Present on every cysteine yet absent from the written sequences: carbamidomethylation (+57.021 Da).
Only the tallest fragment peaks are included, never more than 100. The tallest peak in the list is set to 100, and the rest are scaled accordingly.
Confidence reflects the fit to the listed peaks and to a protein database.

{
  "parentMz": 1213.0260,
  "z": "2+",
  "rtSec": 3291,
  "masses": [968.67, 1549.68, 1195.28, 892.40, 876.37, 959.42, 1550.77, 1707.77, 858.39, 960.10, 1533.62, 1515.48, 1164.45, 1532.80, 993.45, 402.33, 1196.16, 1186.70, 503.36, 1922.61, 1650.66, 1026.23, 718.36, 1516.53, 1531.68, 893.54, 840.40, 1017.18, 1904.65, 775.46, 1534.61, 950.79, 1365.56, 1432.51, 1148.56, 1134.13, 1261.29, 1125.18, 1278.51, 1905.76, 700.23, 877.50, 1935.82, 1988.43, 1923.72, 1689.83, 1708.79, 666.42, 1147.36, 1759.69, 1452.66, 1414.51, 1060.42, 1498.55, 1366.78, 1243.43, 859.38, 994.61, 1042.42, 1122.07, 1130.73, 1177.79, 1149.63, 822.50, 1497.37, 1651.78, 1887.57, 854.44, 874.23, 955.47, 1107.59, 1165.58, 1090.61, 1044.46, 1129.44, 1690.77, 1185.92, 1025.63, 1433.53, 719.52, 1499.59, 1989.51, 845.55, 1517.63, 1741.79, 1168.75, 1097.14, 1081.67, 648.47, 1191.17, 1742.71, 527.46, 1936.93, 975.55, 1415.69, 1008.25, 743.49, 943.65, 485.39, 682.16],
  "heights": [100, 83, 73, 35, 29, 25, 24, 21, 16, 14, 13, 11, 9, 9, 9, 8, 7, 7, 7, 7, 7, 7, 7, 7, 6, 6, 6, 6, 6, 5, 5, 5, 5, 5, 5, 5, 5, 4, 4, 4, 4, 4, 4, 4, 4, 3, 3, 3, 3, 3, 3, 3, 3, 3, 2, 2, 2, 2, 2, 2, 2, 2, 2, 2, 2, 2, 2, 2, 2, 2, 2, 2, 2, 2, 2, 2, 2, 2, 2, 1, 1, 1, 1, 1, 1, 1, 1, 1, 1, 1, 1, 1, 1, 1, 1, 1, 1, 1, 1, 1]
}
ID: ASSEDPMGTPSSNGNTPEYTPASK
Est. probability: 0.99
Mods: none
Elemental formula: C99H153N27O42S
Calculated mass: 2424.0387 Da
Error: -0.5 ppm
Matched intensity: 72%
Backbone bonds with an ion: 15 of 23
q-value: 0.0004
Protein: Protein MSO1 (MSO1, P53604)
Residues: 109-132
Taxon: Saccharomyces cerevisiae
Precursor neutral mass: 2424.037 Da
Assignments: 402.33 is y4 | 503.36 is y5 | 666.42 is y6 | 892.40 is y8 | 993.45 is y9 | 1164.45 is y11 | 1278.51 is y12 | 1365.56 is y13 | 1452.66 is y14 | 1549.68 is y15 | 1650.66 is y16 | 1707.77 is y17 | 1935.82 is y19 | 968.67 is y19^2 | 1026.23 is y20^2 | 1134.13 is y22^2 | 718.36 is b7 | 876.37 is b9 | 1060.42 is b11 | 1147.36 is b12 | 1261.29 is b13 | 1432.51 is b15 | 1533.62 is b16 | 1759.69 is b18 | 1922.61 is b19 | 1531.68 is y15-18 | 1532.80 is y15-17 | 1689.83 is y17-18 | 959.42 is y19-18^2 | 700.23 is b7-18 | 858.39 is b9-18 | 1042.42 is b11-18 | 1243.43 is b13-18 | 1414.51 is b15-18 | 1515.48 is b16-18 | 1904.65 is b19-18 | 719.52 is b7+i | 859.38 is b9-18+i | 877.50 is b9+i | 893.54 is y8+i | 994.61 is y9+i | 1165.58 is y11+i | 1415.69 is b15-18+i | 1433.53 is b15+i | 1534.61 is b16+i | 1550.77 is y15+i | 1651.78 is y16+i | 1708.79 is y17+i | 1923.72 is b19+i | 1936.93 is y19+i

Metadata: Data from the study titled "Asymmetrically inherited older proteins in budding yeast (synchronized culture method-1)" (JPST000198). This sample is of Saccharomyces cerevisiae origin. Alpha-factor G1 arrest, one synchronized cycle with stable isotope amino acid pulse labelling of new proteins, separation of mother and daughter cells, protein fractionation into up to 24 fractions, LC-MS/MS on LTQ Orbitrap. Sample details: material: daughter cells; treatment: alpha-factor synchronization; time: one cell cycle after G1 release; fraction: fraction 2. Protease used: trypsin. Recorded on LTQ Orbitrap. MS2 resolution: low (0.5 m/z tolerance).